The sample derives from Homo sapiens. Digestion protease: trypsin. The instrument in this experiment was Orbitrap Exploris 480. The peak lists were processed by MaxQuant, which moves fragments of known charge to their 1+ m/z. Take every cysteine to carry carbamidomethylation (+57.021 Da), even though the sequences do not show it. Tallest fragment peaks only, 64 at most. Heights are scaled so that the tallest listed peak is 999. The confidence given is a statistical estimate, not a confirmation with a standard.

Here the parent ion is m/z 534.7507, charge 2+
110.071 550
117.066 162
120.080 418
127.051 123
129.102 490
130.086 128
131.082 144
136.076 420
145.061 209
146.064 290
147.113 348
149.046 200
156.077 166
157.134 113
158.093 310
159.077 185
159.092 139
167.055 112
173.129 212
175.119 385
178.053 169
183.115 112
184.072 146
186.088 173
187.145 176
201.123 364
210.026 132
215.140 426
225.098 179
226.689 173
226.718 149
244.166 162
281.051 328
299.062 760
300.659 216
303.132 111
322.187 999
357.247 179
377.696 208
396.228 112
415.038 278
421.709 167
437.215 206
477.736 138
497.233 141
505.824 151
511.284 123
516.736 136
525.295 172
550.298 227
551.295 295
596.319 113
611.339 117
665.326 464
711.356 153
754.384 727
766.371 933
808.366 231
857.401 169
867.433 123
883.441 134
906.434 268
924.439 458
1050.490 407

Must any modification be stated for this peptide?
No reportable modification.

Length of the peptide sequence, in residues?
Residues: 10.

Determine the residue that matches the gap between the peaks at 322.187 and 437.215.
With a residue mass of 115.027, aspartate (D) matches the gap of 115.028.

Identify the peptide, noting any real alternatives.
GSGTTDLDFR - 99%

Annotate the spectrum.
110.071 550 unassigned
117.066 162 a2
120.080 418 F immonium
127.051 123 b2-H2O
129.102 490 unassigned
130.086 128 unassigned
131.082 144 unassigned
136.076 420 unassigned
145.061 209 b2
146.064 290 unassigned
147.113 348 unassigned
149.046 200 unassigned
156.077 166 unassigned
157.134 113 unassigned
158.093 310 y1-NH3
159.077 185 unassigned
159.092 139 unassigned
167.055 112 unassigned
173.129 212 unassigned
175.119 385 y1
178.053 169 unassigned
183.115 112 unassigned
184.072 146 b3-H2O
186.088 173 unassigned
187.145 176 unassigned
201.123 364 unassigned
210.026 132 unassigned
215.140 426 unassigned
225.098 179 unassigned
226.689 173 unassigned
226.718 149 unassigned
244.166 162 unassigned
281.051 328 unassigned
299.062 760 unassigned
300.659 216 unassigned
303.132 111 b4
322.187 999 y2
357.247 179 unassigned
377.696 208 unassigned
396.228 112 unassigned
415.038 278 unassigned
421.709 167 unassigned
437.215 206 y3
477.736 138 unassigned
497.233 141 y9-H2O^2+
505.824 151 unassigned
511.284 123 unassigned
516.736 136 unassigned
525.295 172 unassigned
550.298 227 y4
551.295 295 unassigned
596.319 113 unassigned
611.339 117 unassigned
665.326 464 y5
711.356 153 unassigned
754.384 727 unassigned
766.371 933 y6
808.366 231 unassigned
857.401 169 unassigned
867.433 123 y7
883.441 134 unassigned
906.434 268 y8-H2O
924.439 458 y8
1050.490 407 unassigned